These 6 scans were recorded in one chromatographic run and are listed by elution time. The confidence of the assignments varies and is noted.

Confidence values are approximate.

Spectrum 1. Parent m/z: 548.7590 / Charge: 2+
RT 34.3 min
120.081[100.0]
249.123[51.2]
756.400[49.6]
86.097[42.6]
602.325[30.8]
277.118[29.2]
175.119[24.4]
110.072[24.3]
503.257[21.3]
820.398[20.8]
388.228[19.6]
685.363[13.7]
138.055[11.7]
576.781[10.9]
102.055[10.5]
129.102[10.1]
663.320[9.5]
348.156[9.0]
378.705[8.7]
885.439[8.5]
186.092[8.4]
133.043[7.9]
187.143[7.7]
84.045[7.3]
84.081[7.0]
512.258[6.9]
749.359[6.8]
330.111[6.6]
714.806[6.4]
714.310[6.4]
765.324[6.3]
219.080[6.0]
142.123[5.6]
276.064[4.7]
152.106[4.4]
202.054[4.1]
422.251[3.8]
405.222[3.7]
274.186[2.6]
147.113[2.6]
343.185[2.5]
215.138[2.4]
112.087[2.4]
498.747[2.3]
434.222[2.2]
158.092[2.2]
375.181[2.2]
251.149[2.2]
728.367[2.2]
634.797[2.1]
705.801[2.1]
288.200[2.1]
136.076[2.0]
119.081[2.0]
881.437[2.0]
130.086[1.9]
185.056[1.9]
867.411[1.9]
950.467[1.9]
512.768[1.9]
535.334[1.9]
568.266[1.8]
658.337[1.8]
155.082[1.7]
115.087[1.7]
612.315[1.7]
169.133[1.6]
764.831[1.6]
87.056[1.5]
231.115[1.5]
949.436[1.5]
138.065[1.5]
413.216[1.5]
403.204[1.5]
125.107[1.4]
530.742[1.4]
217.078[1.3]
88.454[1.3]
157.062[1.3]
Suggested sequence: FEAM[Oxidation]VDNVR
Confidence: leaning
Alternative assignments: none found
Precursor neutral mass: 1095.503 Da
Interpreted peaks: 175.119: y1; 274.186: y2; 388.228: y3; 503.257: y4; 602.325: y5; 749.359: y6; 375.181: y6(2+); 820.398: y7; 949.436: y8; 277.118: b2; 348.156: b3; 158.092: y1-NH3; 685.363: y6-CH4SO; 343.185: y6-CH4SO(2+); 756.400: y7-CH4SO; 885.439: y8-CH4SO; 249.123: a2; 219.080: int. AM[Oxidation]; 84.045: E-H2O immonium; 87.056: N immonium; 102.055: E immonium; 112.087: R-NH3 immonium; 120.081: F immonium

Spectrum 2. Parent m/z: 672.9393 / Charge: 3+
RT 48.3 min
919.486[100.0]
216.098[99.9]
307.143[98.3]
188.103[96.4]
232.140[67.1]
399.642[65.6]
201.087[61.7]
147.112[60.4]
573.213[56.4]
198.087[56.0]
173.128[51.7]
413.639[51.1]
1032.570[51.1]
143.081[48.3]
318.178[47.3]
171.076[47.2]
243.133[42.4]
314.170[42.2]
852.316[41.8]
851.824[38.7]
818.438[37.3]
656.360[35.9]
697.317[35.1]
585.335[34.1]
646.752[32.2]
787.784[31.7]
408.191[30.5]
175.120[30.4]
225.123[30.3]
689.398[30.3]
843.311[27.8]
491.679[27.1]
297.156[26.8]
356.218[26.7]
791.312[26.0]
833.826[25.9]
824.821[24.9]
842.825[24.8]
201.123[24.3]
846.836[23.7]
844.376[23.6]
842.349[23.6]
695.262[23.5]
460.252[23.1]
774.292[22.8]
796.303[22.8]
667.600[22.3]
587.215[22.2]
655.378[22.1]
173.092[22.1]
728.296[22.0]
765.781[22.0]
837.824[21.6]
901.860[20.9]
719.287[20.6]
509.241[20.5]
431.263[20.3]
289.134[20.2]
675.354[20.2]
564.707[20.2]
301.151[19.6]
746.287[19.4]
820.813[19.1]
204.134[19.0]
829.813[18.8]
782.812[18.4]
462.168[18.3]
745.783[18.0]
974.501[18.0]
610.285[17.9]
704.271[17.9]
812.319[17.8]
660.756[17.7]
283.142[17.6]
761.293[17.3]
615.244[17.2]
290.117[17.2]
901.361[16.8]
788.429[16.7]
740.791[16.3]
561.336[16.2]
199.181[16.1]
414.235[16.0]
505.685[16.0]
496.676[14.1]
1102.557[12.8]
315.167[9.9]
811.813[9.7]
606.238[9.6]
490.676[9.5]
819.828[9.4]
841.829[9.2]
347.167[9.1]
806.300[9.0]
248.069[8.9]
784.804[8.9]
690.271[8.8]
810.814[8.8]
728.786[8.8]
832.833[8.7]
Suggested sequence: NTVSC[Carbamidomethyl]PEPSYFSTTTC[Carbamidomethyl]K and a calcium ion in place of two protons (+37.947 Da), position not fixed by the fragments
Confidence: fairly confident
Alternative assignments: none found
Protein's organism: Dreissena polymorpha | Precursor neutral mass: 2015.796 Da
Interpreted peaks: 147.112: y1; 307.143: y2; 408.191: y3; 509.241: y4; 610.285: y5; 697.317: y6; 844.376: y7; 728.296: y12(2+); 851.824: y14(2+); 901.361: y15(2+); 216.098: b2; 315.167: b3; 289.134: y2-H2O; 290.117: y2-NH3; 719.287: y12-H2O(2+); 842.825: y14-H2O(2+); 843.311: y14-NH3(2+); 198.087: b2-H2O; 297.156: b3-H2O; 188.103: a2; 901.860: y15(2+) iso1

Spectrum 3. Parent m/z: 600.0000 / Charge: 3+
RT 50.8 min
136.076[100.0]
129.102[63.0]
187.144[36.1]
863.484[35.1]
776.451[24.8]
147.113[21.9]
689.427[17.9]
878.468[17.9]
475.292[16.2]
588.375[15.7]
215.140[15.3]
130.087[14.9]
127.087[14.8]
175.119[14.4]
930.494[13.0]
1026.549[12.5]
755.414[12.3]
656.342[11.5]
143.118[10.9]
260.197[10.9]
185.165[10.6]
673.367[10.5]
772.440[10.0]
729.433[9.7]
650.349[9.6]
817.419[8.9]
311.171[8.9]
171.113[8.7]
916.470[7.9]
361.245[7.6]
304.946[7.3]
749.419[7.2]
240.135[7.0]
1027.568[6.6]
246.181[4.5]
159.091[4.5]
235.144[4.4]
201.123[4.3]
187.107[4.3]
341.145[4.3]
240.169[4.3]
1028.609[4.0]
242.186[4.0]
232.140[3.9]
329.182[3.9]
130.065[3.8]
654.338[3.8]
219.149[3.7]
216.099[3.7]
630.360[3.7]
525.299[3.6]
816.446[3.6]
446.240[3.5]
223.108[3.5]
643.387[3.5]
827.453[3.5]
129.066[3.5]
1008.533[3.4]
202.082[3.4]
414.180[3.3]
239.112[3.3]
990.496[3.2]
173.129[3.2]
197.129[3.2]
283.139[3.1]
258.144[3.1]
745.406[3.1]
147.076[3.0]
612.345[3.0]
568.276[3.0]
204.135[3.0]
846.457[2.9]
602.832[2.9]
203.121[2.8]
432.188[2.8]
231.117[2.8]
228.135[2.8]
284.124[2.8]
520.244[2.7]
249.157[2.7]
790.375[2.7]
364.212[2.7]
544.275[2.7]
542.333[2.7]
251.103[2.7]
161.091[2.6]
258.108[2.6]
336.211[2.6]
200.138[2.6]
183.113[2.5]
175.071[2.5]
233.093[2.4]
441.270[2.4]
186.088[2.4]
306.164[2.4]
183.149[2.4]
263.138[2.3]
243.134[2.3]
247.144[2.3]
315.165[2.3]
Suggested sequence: IKEK[Carbamyl]MVYSSTLNTLK
Confidence: leaning
Alternative assignments: IK[Carbamyl]EKMVYSSTLNTLK [doubtful]
Protein's organism: Dreissena polymorpha | Precursor neutral mass: 1796.978 Da
Interpreted peaks (top candidate): 147.113: y1; 260.197: y2; 361.245: y3; 475.292: y4; 588.375: y5; 689.427: y6; 776.451: y7; 863.484: y8; 1026.549: y9; 242.186: b2; 542.333: b4; 673.367: b5; 772.440: b6; 129.102: y1-H2O; 130.087: y1-NH3; 336.211: y6-H2O(2+); 846.457: y8-NH3; 1008.533: y9-H2O; 525.299: b4-NH3; 656.342: b5-NH3; 755.414: b6-NH3; 147.076: int. SS-CO; 175.071: int. SS; 187.144: int. TL-CO; 197.129: int. TL-H2O; 200.138: int. LN-CO; 203.121: int. MV-CO; 215.140: int. TL; 216.099: int. NT; 223.108: int. YS-CO; 228.135: int. LN; 231.117: int. MV; 233.093: int. YS-H2O; 235.144: int. VY-CO; 240.135: int. KE-H2O; 251.103: int. YS; 258.144: int. KE; 263.138: int. VY; 311.171: int. TLN-H2O; 329.182: int. TLN; 136.076: Y immonium

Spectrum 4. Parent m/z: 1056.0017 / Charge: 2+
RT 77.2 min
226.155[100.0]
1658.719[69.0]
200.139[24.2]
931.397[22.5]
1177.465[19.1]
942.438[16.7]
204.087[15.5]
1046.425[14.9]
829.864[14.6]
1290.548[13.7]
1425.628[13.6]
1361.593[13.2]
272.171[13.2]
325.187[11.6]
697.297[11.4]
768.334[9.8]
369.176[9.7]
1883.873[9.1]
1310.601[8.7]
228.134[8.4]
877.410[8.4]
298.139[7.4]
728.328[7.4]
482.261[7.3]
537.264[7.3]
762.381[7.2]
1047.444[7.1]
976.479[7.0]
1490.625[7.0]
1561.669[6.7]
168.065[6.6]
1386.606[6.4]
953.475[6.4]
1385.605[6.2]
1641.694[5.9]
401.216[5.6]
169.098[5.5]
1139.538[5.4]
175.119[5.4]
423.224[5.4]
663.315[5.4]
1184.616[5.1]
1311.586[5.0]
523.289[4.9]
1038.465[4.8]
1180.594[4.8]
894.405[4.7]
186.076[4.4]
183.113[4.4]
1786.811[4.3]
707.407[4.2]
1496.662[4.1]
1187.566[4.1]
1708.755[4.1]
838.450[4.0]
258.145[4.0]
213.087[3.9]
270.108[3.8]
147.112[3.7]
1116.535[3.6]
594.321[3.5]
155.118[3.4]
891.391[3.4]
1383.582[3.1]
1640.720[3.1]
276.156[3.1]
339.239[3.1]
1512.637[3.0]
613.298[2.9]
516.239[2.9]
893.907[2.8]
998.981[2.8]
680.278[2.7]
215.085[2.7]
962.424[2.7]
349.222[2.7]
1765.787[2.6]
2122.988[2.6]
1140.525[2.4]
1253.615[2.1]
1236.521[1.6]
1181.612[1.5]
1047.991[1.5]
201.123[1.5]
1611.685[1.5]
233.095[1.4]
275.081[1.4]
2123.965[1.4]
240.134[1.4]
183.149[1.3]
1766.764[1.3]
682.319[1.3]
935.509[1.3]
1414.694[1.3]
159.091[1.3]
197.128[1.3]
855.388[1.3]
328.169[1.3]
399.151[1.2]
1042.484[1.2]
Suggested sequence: NLTKPVD[Dehydrated]ALMDYAC[Carbamidomethyl]NFEK
Confidence: tentative
Alternative assignments: NLT[Dehydrated]KPVDALMDYAC[Carbamidomethyl]NFEK [doubtful]
Protein's organism: Dreissena polymorpha | Precursor neutral mass: 2109.989 Da
Interpreted peaks (top candidate): 147.112: y1; 276.156: y2; 423.224: y3; 537.264: y4; 697.297: y5; 768.334: y6; 931.397: y7; 1046.425: y8; 1177.465: y9; 1290.548: y10; 1361.593: y11; 1883.873: y16; 942.438: y16(2+); 998.981: y17(2+); 228.134: b2; 1180.594: b11; 1414.694: b13; 258.145: y2-H2O; 1765.787: y15-NH3; 200.139: a2

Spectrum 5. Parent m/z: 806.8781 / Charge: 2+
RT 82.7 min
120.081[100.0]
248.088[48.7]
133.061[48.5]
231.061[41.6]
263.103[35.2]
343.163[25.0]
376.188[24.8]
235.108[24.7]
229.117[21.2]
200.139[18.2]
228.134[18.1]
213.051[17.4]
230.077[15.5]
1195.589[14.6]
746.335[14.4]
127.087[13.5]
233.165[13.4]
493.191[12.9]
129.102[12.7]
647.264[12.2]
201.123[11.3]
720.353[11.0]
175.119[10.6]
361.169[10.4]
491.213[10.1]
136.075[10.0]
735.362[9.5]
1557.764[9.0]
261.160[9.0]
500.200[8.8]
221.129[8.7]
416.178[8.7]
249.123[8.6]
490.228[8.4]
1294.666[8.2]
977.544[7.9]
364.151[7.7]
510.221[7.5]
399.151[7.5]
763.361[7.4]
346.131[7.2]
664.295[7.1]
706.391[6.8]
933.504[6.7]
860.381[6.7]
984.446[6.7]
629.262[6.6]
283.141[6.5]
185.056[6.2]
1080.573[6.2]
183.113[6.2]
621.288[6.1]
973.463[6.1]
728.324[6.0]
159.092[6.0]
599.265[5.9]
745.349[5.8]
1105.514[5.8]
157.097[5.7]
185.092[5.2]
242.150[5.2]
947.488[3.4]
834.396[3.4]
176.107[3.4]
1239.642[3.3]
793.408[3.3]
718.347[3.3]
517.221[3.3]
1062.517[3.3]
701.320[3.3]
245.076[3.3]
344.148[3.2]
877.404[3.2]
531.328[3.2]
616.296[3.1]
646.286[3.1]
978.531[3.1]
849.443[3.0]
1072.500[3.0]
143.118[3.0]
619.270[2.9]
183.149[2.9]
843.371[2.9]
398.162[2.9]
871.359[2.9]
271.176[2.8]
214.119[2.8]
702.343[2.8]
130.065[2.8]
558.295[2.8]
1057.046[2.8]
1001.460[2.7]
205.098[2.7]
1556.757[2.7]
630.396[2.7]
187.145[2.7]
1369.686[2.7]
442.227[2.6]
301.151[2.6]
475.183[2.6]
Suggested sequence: FTDEK[Carbamyl]VNIDFLDN
Confidence: fairly confident
Alternative assignments: none found
PTMs: carbamylation on K5 | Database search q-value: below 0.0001 | Protein's organism: Dreissena polymorpha | Precursor neutral mass: 1611.742 Da
Interpreted peaks: 133.061: y1; 248.088: y2; 361.169: y3; 249.123: b2; 364.151: b3; 493.191: b4; 664.295: b5; 763.361: b6; 877.404: b7; 1105.514: b9; 230.077: y2-H2O; 231.061: y2-NH3; 343.163: y3-H2O; 344.148: y3-NH3; 490.228: y4-H2O; 491.213: y4-NH3; 718.347: y6-H2O; 616.296: y10-H2O(2+); 475.183: b4-H2O; 646.286: b5-H2O; 647.264: b5-NH3; 745.349: b6-H2O; 746.335: b6-NH3; 860.381: b7-NH3; 973.463: b8-NH3; 221.129: a2; 735.362: a6; 200.139: int. NI-CO; 201.123: int. ID-CO; 214.119: int. VN; 228.134: int. NI; 229.117: int. ID; 233.165: int. FL-CO; 235.108: int. DF-CO; 245.076: int. DE; 261.160: int. FL; 263.103: int. DF; 271.176: int. K[Carbamyl]V; 283.141: int. EK[Carbamyl]-H2O; 301.151: int. EK[Carbamyl]; 376.188: int. IDF; 416.178: int. DEK[Carbamyl]; 442.227: int. VNID; 517.221: int. TDEK[Carbamyl]; 120.081: F immonium

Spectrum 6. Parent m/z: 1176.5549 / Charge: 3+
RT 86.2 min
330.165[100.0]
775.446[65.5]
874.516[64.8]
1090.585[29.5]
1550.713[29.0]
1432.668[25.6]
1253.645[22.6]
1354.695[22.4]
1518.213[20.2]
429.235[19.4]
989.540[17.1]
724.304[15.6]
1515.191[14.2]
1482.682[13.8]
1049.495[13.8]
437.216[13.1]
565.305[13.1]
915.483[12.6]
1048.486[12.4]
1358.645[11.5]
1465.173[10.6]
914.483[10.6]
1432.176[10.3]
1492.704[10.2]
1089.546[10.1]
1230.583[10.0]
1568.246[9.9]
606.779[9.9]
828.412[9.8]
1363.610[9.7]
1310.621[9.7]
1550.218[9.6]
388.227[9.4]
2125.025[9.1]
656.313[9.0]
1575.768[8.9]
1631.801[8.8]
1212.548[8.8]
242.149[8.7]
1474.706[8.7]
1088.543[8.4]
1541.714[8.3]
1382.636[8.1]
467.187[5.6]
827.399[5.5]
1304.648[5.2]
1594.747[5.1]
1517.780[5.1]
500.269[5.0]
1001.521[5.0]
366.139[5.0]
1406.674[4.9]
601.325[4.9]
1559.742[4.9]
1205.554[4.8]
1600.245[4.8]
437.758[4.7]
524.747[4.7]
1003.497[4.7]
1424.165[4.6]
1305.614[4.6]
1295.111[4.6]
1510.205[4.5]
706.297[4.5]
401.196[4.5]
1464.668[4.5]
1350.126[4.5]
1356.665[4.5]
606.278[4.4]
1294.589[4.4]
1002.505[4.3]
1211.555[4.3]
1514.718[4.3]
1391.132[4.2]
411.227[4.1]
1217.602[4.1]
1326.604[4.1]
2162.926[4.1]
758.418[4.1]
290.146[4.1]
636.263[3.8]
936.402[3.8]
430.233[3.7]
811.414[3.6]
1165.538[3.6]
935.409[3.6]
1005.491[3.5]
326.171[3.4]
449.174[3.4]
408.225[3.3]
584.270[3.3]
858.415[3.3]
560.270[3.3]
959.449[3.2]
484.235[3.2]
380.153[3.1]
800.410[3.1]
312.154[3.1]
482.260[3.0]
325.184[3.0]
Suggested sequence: no confident match
Precursor neutral mass: 3526.643 Da

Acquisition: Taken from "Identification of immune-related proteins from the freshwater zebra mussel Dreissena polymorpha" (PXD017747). Organism(s): Dreissena polymorpha. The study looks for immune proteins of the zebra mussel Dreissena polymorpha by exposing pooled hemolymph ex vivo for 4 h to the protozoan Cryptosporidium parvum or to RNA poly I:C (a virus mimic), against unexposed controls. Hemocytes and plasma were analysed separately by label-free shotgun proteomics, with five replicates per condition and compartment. Cleavage enzyme: trypsin. Tandem mass spectra were obtained on Q Exactive HF.